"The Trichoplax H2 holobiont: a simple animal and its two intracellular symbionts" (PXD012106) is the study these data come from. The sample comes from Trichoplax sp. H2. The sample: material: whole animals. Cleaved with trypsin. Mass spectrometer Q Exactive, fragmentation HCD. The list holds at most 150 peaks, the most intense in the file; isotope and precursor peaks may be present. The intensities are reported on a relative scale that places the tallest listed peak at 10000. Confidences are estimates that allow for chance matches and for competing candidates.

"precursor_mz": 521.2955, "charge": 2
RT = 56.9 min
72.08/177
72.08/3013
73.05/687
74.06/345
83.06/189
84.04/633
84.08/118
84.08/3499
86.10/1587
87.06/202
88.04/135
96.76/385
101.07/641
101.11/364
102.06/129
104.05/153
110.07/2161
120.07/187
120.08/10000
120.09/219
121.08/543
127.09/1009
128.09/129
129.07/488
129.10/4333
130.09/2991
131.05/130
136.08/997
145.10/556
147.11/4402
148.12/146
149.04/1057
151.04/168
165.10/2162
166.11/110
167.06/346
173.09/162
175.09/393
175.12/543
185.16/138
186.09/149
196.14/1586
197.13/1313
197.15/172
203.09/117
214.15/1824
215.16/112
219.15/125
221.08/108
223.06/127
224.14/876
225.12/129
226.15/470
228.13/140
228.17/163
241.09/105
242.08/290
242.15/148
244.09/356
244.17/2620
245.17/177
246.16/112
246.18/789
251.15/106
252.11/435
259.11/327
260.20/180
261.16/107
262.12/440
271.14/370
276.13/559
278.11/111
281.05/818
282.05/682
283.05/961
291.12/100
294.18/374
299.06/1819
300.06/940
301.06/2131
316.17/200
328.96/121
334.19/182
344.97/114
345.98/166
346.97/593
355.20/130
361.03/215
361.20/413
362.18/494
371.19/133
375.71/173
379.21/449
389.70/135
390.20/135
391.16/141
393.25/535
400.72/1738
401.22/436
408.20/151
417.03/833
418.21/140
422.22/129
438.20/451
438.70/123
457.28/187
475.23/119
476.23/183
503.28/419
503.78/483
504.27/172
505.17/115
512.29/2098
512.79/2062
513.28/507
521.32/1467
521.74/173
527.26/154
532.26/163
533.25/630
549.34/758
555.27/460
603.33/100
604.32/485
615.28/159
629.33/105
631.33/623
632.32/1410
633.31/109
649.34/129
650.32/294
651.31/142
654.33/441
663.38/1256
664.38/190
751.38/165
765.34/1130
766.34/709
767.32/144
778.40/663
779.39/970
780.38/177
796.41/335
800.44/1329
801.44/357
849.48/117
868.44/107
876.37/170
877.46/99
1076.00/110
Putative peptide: QIHNGVFVK
Confidence: 0.99
Precursor mass error: -0.3 ppm
Bonds covered: 6 of 8
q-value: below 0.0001
Source protein: Large ribosomal subunit protein uL30 (TRIADDRAFT_36785, B3SD15)
Position in protein: 113-121
Fragment annotation:
- y(1), 147.11
- y(2), 246.18
- y(3), 393.25
- y(5), 549.34
- y(6), 663.38
- y(7), 800.44
- y(7)^2, 400.72
- b(2), 242.15
- b(3), 379.21
- b(6), 649.34
- b(7), 796.41
- y(1)-H2O, 129.10
- y(1)-NH3, 130.09
- y(2)-H2O, 228.17
- b(2)-H2O, 224.14
- b(2)-NH3, 225.12
- b(3)-H2O, 361.20
- b(3)-NH3, 362.18
- b(4)-H2O, 475.23
- b(4)-NH3, 476.23
- b(5)-H2O, 532.26
- b(5)-NH3, 533.25
- b(6)-H2O, 631.33
- b(6)-NH3, 632.32
- b(6)-H2O^2, 316.17
- b(7)-H2O, 778.40
- b(7)-NH3, 779.39
- b(7)-H2O^2, 389.70
- b(8)-H2O, 877.46
- a(1), 101.07
- a(2), 214.15
- parent-H2O^2, 512.29
- parent-NH3^2, 512.79
- internal IH, 251.15
- internal HN, 252.11
- internal NGV, 271.14
- internal HNGV, 408.20
- internal NGVF, 418.21
- internal IHNG, 422.22
- imm(V), 72.08
- imm(Q-NH3), 84.04
- imm(K-NH3), 84.08
- imm(L/I), 86.10
- imm(N), 87.06
- imm(K), 101.11
- imm(H), 110.07
- imm(F), 120.08
- imm(F) iso1, 121.08
- y(1) iso1, 148.12
- a(2) iso1, 215.16
- b(7)-H2O^2 iso1, 390.20
- y(6) iso1, 664.38
- b(7)-NH3 iso1, 780.38
- y(7) iso1, 801.44